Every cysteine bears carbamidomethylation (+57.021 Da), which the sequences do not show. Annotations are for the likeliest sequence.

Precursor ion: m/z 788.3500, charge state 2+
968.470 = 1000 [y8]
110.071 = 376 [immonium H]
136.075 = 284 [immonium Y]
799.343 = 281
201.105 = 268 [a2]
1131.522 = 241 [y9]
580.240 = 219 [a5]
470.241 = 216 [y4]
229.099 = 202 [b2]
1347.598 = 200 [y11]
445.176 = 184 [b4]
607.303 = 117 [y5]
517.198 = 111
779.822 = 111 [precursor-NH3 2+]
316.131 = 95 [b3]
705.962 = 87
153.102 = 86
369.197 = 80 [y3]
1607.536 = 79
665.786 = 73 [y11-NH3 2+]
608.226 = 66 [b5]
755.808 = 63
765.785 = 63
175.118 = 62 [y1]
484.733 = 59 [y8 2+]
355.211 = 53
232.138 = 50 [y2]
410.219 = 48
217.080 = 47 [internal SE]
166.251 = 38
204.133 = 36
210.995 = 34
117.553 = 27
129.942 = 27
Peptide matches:
- PMSEYPTYHTHGR (99%)
Modified residues: none; Chemical formula: C69H98N20O21S; Cleavages seen: 9 of 12; Protein match: Mucin-1 (MUC1, P15941); Residues: 1205-1217; Protein's organism: Homo sapiens

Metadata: The sample originates from Homo sapiens. The experiment used HCD for fragmentation.